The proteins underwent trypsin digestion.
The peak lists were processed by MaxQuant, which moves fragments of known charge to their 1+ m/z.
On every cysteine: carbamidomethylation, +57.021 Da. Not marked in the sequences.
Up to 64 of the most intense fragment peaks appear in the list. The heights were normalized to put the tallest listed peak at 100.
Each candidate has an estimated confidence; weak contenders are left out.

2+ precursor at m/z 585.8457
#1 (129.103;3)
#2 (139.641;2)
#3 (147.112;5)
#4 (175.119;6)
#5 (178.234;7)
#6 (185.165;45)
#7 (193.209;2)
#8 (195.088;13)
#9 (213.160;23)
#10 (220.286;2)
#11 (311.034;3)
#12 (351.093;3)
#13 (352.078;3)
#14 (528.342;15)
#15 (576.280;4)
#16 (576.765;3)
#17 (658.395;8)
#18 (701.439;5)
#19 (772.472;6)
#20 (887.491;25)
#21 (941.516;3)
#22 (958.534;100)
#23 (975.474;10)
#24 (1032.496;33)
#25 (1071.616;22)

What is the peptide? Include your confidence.
VLADANLAQKK
Assignment confidence: almost certain
Alternatives: none

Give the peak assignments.
147.112 is y1, 701.439 is y6, 772.472 is y7, 887.491 is y8, 958.534 is y9, 1071.616 is y10, 213.160 is b2, 129.103 is y1-H2O, 941.516 is y9-NH3, 185.165 is a2